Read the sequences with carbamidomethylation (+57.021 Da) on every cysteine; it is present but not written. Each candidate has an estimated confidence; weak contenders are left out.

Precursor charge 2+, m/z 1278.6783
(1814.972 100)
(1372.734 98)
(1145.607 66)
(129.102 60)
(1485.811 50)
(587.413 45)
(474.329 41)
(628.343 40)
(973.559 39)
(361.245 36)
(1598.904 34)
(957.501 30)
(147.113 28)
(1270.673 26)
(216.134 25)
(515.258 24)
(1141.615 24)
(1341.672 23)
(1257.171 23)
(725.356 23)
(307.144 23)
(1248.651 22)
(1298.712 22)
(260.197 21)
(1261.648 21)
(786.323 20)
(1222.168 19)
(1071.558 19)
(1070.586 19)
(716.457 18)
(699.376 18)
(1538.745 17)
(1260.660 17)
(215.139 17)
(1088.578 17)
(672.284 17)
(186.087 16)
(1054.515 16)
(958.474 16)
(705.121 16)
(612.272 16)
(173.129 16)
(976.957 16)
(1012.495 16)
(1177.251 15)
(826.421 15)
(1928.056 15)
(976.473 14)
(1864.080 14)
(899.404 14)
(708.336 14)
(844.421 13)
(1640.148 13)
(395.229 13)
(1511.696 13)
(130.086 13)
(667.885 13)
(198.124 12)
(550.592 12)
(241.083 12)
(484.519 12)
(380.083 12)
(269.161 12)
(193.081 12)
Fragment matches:
147.113 y1+
260.197 y2+
361.245 y3+
474.329 y4+
587.413 y5+
716.457 y6+
973.559 y8+
1088.578 y9+
1145.607 y10+
1372.734 y12+
1485.811 y13+
1598.904 y14+
1814.972 y16+
1928.056 y17+
129.102 y1-H2O+
130.086 y1-NH3+
1054.515 b10-NH3+
976.473 b18-H2O++
976.957 b18-NH3++
198.124 int SK-H2O
215.139 int LT
216.134 int SK
Top hit: [+42.0106]-ASKGQ[+0.9840]NISELINLGDQEEILTIK (prob. 55%); [+42.0106]-ASKGQN[+0.9840]ISELINLGDQEEILTIK (prob. 40%)

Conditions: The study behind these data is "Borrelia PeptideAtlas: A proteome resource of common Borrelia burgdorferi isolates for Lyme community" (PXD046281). Organism of origin: Borreliella burgdorferi. Conditions of this sample: run type: fraction series; strain: B31-5A4; extract: total proteome, high pH reversed-phase fractionation; fraction: fraction 2.